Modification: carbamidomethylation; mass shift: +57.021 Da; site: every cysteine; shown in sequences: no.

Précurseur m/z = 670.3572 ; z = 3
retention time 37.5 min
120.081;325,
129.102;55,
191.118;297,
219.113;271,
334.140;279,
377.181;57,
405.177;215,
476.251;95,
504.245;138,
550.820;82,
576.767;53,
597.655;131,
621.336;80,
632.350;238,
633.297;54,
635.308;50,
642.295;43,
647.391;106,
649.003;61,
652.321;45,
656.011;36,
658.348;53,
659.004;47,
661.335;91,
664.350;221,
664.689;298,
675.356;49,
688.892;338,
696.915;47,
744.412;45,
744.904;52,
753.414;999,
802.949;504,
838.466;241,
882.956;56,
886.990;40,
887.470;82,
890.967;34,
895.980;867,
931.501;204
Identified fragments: {"550.820": "y9(2+)", "632.350": "y10(2+)", "688.892": "y11(2+)", "753.414": "y12(2+)", "802.949": "y13(2+)", "838.466": "y14(2+)", "895.980": "y15(2+)", "597.655": "y15(3+)", "931.501": "y16(2+)", "621.336": "y16(3+)", "219.113": "b2", "334.140": "b3", "405.177": "b4", "504.245": "b5", "744.412": "y12-H2O(2+)", "744.904": "y12-NH3(2+)", "887.470": "y15-NH3(2+)", "191.118": "a2", "377.181": "a4", "476.251": "a5", "664.350": "p-H2O(3+)", "664.689": "p-NH3(3+)", "120.081": "imm. F"}
Peptide: FADAVELYVQSTTRRPR 99%
Modifications: none
Molecular formula: C88H141N27O27
Calculated monoisotopic mass: 2008.0490 Da
Matched intensity: 87%
Residues the ladder does not order: V9-R17

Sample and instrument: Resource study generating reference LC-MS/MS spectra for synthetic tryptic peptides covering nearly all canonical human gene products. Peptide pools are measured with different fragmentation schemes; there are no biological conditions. Recorded for this sample: run type: standard. Fragmented using HCD. Source: synthetic peptides.